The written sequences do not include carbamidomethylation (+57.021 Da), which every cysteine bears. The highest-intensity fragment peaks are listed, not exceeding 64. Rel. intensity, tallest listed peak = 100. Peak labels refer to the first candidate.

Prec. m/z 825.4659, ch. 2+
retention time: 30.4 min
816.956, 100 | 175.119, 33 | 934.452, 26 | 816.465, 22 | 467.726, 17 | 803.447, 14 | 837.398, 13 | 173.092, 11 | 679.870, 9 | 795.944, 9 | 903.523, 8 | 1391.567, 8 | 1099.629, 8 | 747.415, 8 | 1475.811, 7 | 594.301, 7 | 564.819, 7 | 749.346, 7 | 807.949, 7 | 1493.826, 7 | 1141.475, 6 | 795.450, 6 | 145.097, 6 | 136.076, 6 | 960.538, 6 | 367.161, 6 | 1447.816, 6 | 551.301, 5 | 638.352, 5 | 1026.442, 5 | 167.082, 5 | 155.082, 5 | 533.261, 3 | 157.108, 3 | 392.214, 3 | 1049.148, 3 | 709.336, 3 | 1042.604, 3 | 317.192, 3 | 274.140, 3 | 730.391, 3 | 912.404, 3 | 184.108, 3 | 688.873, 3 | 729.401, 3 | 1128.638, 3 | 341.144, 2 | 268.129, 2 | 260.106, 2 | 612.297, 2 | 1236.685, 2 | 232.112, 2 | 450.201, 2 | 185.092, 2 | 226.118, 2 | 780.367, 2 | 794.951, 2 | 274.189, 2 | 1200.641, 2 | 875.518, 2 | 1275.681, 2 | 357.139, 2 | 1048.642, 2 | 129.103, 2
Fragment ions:
precursor-NH3^2 816.96
y1 175.12
precursor-H2O^2 816.47
b14-H2O^2 679.87
b9 903.52
y11 1099.63
y7 747.42
b15 1475.81
b12^2 564.82
y15 1493.83
b10 960.54
a15 1447.82
b5 551.30
b13^2 638.35
internal GP 155.08
y1-H2O 157.11
y10 1042.60
y7-NH3 730.39
b14^2 688.87
y7-H2O 729.40
b12 1128.64
y12 1236.69
internal GPA 226.12
y2 274.19
a9 875.52
b13 1275.68
Possible sequences:
#1 RLSGHGPVVGPAFTVR - 0.99
Modifications: none | Calculated mass: 1648.9162 Da | Bonds covered: 10 of 15 | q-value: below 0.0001 | Protein: Putative 4-hydroxy-4-methyl-2-oxoglutarate aldolase (FRAAL4659, Q0RGT5) | Protein positions: 28-43 | Neutral mass: 1648.917 Da | Order not fixed by the main ion series: L2-G4, P7-V9, P11-A12

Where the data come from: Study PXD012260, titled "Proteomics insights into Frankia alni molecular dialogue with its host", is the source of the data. Organism of origin: Frankia alni ACN14a. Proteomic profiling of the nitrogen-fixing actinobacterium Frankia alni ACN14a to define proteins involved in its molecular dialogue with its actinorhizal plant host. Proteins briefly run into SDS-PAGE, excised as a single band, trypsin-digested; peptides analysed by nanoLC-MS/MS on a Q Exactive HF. Conditions of this sample: strain: ACN14a. Digest: trypsin.